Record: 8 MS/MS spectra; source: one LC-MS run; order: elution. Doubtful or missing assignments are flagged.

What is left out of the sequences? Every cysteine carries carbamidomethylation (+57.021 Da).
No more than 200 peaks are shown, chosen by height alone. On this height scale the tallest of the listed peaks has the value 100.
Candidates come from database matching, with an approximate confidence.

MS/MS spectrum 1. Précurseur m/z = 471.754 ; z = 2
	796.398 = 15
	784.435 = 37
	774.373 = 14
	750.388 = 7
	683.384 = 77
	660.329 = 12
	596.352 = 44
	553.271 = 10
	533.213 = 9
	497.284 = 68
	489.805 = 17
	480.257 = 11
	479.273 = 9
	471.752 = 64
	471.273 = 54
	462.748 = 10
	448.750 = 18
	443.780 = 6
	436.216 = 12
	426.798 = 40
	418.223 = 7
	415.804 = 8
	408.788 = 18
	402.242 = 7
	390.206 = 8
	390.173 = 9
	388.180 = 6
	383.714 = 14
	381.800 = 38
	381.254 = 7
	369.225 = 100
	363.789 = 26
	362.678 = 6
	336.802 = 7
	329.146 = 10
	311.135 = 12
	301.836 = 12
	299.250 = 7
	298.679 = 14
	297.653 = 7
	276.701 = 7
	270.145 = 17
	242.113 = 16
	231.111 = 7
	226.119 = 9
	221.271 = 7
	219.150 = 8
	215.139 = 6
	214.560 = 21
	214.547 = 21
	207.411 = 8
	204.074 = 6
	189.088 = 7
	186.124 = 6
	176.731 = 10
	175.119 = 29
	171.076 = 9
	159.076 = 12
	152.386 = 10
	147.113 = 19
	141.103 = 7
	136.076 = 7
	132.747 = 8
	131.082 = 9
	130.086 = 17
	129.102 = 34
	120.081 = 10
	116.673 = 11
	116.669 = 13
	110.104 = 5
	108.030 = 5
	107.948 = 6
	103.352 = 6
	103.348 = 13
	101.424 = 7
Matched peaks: none made
Matches: none found

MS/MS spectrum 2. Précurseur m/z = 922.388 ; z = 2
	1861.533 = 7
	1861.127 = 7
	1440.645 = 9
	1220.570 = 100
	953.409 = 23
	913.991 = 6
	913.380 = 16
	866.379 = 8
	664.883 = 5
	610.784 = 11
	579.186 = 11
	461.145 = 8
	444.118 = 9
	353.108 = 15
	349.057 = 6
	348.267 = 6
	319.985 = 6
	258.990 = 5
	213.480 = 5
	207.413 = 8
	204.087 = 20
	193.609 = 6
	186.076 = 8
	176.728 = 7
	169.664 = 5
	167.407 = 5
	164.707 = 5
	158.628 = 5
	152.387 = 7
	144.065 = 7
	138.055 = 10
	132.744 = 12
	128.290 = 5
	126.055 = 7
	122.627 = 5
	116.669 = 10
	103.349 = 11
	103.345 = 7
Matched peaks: 866.38 (y7), 953.41 (y8 +S), 1220.57 (y11 +PGI), 610.78 (y11²⁺), 1440.65 (y13 +GY), 461.15 (b4), 444.12 (b4-NH3), 913.38 (p-H2O²⁺)
Matches:
  QDCGYPGISSTQCQSR (high)
Mods: only the fixed ones
Molecular formula: C72H114N24O29S2
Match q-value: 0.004

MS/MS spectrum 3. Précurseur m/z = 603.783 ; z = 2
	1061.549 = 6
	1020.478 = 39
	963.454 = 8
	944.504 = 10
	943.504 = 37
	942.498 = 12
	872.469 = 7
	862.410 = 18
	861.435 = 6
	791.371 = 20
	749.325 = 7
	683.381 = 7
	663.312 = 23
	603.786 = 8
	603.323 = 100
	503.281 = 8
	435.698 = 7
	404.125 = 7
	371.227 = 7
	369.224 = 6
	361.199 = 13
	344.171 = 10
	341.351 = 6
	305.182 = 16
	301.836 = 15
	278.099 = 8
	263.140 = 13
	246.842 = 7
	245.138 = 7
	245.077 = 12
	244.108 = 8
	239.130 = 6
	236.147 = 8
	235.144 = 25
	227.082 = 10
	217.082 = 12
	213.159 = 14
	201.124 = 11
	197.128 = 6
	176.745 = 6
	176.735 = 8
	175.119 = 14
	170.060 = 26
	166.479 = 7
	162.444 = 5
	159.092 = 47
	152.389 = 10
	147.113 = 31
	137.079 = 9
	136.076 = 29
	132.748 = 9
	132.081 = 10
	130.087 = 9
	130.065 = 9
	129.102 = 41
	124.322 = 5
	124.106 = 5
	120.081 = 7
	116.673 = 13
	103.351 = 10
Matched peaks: 147.11 (y1 +K), 503.28 (y4 +DQI), 663.31 (y5 +C), 791.37 (y6 +Q), 862.41 (y7 +A), 963.45 (y8 +T), 1020.48 (y9 +G), 244.11 (b2 +WG), 129.10 (y1-H2O), 130.09 (y1-NH3), 371.23 (y3-NH3), 603.79 (p²⁺), 404.13 (internal-QCD), 159.09 (immonium W)
Matches:
  WGTAQCDQIK (very high)
Mods: only the fixed ones
Molecular formula: C51H79N15O17S
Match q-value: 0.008

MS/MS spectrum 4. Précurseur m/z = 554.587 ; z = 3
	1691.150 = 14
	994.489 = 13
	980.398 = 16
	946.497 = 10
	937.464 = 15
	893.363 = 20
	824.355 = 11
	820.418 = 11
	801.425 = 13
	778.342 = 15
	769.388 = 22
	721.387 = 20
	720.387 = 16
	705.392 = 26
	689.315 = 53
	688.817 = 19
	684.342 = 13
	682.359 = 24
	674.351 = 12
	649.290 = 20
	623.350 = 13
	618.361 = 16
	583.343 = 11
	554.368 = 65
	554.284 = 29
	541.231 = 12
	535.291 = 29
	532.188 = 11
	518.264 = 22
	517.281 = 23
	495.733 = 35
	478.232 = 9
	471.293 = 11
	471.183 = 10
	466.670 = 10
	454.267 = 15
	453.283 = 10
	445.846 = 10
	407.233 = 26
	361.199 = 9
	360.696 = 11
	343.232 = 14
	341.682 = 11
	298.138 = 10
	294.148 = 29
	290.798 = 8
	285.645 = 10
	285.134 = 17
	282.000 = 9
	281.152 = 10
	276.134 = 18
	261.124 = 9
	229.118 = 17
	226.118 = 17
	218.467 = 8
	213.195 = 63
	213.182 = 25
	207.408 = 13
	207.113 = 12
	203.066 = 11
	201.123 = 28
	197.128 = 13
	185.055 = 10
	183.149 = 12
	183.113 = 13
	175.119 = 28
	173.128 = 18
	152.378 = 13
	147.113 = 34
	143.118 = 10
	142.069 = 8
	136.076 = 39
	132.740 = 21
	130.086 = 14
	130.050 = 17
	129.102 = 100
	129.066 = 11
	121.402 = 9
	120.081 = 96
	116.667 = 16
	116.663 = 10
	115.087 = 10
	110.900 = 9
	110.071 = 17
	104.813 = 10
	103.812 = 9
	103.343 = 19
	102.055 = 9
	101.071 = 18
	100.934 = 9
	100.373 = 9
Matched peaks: 147.11 (y1 +K), 294.15 (y2 +M[Oxidation]), 407.23 (y3 +L), 535.29 (y4 +Q), 682.36 (y5 +F), 341.68 (y5²⁺), 769.39 (y6 +S), 129.07 (b2 +AG), 649.29 (b6), 778.34 (b7 +E), 893.36 (b8 +D), 980.40 (b9 +S), 129.10 (y1-H2O), 130.09 (y1-NH3), 343.23 (y3-CH4SO), 471.29 (y4-CH4SO), 517.28 (y4-H2O), 518.26 (y4-NH3), 618.36 (y5-CH4SO), 705.39 (y6-CH4SO), 820.42 (y7-CH4SO), 101.07 (a2), 102.06 (immonium E), 120.08 (immonium F), 136.08 (immonium Y)
Matches:
  AGNKYDEDSFQLM[Oxidation]K (very high)
Mods: oxidation on M13
Molecular formula: C71H108N18O26S
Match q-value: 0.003

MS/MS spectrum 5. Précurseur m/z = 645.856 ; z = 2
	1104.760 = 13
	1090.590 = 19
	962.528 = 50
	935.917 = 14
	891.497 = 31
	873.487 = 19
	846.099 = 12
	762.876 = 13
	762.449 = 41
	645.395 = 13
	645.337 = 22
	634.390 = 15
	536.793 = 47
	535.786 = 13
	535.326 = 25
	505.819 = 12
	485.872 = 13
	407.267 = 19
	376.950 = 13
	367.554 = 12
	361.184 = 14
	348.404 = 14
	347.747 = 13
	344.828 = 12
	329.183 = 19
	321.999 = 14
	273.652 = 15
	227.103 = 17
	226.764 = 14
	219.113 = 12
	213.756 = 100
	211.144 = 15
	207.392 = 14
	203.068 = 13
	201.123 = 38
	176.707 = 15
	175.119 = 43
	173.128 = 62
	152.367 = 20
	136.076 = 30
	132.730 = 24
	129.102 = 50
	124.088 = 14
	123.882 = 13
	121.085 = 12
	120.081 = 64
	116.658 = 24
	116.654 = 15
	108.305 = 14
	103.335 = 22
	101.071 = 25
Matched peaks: 407.27 (y3 +FLK), 535.33 (y4 +Q), 634.39 (y5 +V), 762.45 (y7 +GA), 891.50 (y8 +E), 962.53 (y9 +A), 1090.59 (y10 +Q), 201.12 (b2 +SL), 329.18 (b3 +Q), 129.10 (y1-H2O), 873.49 (y8-H2O), 536.79 (y10-H2O²⁺), 173.13 (a2), 101.07 (immonium Q), 120.08 (immonium F), 121.09 (immonium F+i)
Matches:
  SLQAEGAVQFLK (very high)
Mods: none
Molecular formula: C58H95N15O18
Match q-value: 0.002

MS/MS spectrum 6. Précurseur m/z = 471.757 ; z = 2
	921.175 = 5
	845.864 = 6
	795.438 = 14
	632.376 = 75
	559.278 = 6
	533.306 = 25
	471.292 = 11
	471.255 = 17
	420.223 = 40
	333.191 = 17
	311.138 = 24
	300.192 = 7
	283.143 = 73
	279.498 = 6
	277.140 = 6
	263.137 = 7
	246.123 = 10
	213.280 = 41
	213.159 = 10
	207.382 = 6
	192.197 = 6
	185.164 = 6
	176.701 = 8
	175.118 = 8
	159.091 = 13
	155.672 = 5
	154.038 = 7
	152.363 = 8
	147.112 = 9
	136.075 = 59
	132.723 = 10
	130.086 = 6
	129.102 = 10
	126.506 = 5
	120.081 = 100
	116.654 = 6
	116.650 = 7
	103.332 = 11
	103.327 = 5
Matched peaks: 147.11 (y1 +K), 333.19 (y2 +W), 420.22 (y3 +S), 533.31 (y4 +I), 632.38 (y5 +V), 795.44 (y6 +Y), 311.14 (b2 +FY), 129.10 (y1-H2O), 130.09 (y1-NH3), 283.14 (a2), 185.16 (internal-VI-CO), 213.16 (internal-VI), 263.14 (internal-YV), 300.19 (internal-VIS), 120.08 (immonium F), 136.08 (immonium Y), 159.09 (immonium W)
Matches:
  FYVISWK (very high)
Mods: none
Molecular formula: C49H67N9O10
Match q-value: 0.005

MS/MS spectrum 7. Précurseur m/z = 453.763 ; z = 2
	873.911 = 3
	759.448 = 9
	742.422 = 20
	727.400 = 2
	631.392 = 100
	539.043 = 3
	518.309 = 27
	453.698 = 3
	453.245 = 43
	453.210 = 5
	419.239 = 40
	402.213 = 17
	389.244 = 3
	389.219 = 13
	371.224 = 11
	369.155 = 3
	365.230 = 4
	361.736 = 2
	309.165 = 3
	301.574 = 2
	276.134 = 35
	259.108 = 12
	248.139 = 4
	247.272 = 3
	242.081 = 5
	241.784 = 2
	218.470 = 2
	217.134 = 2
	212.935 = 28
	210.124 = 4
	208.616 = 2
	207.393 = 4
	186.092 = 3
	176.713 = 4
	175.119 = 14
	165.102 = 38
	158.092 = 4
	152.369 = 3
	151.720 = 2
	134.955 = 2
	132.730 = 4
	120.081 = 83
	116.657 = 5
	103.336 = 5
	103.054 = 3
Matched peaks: 175.12 (y1 +R), 419.24 (y3 +PF), 518.31 (y4 +V), 631.39 (y5 +L), 759.45 (y6 +Q), 276.13 (b2 +FQ), 389.22 (b3 +L), 158.09 (y1-NH3), 402.21 (y3-NH3), 742.42 (y6-NH3), 259.11 (b2-NH3), 248.14 (a2), 120.08 (immonium F)
Matches:
  FQLVPFR (high)
Mods: none
Molecular formula: C45H67N11O9
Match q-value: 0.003

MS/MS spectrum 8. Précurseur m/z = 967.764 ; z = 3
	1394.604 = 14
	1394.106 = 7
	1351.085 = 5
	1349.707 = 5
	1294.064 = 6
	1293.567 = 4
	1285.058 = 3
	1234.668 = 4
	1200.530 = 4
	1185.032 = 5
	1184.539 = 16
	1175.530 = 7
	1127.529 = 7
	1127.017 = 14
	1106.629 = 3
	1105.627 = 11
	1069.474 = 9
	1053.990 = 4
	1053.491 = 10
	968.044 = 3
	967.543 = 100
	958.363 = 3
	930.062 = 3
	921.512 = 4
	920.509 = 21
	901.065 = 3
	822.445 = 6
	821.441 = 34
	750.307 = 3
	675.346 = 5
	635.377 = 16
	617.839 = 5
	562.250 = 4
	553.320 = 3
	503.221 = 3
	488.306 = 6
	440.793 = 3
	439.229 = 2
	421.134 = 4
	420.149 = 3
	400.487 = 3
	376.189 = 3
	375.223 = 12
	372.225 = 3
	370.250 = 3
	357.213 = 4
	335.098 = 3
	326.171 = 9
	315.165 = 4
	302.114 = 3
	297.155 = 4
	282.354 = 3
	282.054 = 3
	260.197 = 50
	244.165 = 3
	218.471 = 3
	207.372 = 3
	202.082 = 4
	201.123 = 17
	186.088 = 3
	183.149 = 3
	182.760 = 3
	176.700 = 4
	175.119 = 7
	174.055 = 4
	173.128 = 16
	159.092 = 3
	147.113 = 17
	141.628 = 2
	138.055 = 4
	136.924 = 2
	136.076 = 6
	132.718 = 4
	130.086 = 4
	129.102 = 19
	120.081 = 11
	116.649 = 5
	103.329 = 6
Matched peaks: none made
Matches: unassigned

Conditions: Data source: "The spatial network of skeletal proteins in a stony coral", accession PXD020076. Derived from Stylophora pistillata. The sample: material: skeleton (cleaned skeletal powder); treatment: BS3 cross-linking; extract: EDTA-soluble skeletal organic matrix. The protease used was trypsin. Acquisition instrument: Q Exactive HF.